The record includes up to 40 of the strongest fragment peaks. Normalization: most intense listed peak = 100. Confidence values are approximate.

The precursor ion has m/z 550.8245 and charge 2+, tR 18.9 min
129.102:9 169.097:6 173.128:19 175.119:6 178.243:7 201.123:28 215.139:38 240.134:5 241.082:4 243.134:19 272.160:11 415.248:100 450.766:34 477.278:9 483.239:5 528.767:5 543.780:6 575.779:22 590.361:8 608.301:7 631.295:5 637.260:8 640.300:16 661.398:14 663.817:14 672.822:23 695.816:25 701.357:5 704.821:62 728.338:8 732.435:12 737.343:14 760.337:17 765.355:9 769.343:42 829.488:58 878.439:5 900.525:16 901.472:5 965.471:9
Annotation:
| m/z | ion |
|---|---|
| 175.119 | y1 +R |
| 477.278 | y4 +SSK |
| 590.361 | y5 +I |
| 661.398 | y6 +A |
| 732.435 | y7 +A |
| 829.488 | y8 +P |
| 415.248 | y8^2 |
| 900.525 | y9 +A |
| 450.766 | y9^2 |
| 201.123 | b2 +SL |
| 272.160 | b3 +A |
| 173.128 | a2 |
| 169.097 | int. AP |
| 240.134 | int. APA |
Best candidate: SLAPAAISSKR
Confidence: 99%
PTMs: none
Precursor error: -0.5 ppm
Intensity explained: 46%
Backbone bonds with an ion: 7 of 10
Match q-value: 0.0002
Source protein: Protein bassoon (BSN, Q9UPA5)
Observed mass: 1099.634 Da
Likely co-fragmented peptide: LEEEGQSLKDEM[Oxidation]AR (3+), giving b2 243.134, y5 637.260, y6 765.355, y7 878.439, y8 965.471

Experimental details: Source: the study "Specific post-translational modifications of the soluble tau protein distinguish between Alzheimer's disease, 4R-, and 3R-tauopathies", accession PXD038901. The sample is from Homo sapiens. Conditions of this sample: material: post mortem brain cortex. The enzyme used for digestion was trypsin. Fragment spectra were generated by HCD and measured on Orbitrap Fusion Lumos.